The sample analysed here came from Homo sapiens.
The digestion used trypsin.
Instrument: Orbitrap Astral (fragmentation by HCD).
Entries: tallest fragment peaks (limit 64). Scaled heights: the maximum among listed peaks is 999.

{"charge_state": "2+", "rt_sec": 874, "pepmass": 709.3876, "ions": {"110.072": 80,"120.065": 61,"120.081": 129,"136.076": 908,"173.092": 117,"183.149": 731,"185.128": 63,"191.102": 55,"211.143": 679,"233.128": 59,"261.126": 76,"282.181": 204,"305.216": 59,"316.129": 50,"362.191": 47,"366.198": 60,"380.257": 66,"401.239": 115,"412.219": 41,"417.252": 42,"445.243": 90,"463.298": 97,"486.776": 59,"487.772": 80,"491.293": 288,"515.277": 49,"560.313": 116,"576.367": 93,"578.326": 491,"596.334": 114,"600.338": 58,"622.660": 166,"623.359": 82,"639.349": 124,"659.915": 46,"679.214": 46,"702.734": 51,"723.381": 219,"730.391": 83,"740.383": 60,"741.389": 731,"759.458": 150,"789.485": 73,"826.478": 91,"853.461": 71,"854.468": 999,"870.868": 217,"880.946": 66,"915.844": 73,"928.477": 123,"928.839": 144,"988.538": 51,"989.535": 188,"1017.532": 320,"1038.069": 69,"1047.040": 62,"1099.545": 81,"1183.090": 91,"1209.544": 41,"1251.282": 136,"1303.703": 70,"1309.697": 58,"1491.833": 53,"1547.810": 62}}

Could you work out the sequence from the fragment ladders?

From precursor m/z 709.3876 and charge 2+, the neutral mass comes to 1416.761 Da.

y-ion series, C-terminus onward, starting at 19.018 (water plus a proton):
y1 120.065: +101.047 = T
y2 191.102: +71.037 = A
y4 401.239: +210.137 = a gap (could be L/I + P, in either order)
Delta mass, final y ion to intact peptide (MH+): 1016.53 = unidentified residues

b ions: N-terminus first, starting mass one proton (1.007):
b1 491.293: +490.286 = W with the terminal +304.21
b2 578.326: +87.033 = S
b3 741.389: +163.063 = Y
b4 854.468: +113.079 = L/I
b5 1017.532: +163.064 = Y

Partial sequence: (+304.21)-WSYLY<210.137>AT. L is written for L/I.

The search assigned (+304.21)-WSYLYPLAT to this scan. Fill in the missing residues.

PL weighs 210.137, for the gap of 210.137.
Peptide mass: 1416.761 Da (calculated).

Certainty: 99%
Fragment matches:
120.065	y1
136.076	immonium Y
173.092	y2-H2O
183.149	int PL-CO
185.128	int LA
191.102	y2
211.143	int PL
233.128	int YP-CO
261.126	int YP
282.181	int PLA
305.216	tag ion
401.239	y4
445.243	int YPLA
463.298	a1
491.293	b1
560.313	b2-H2O
578.326	b2
723.381	b3-H2O
741.389	b3
826.478	a4
854.468	b4
989.535	a5
1017.532	b5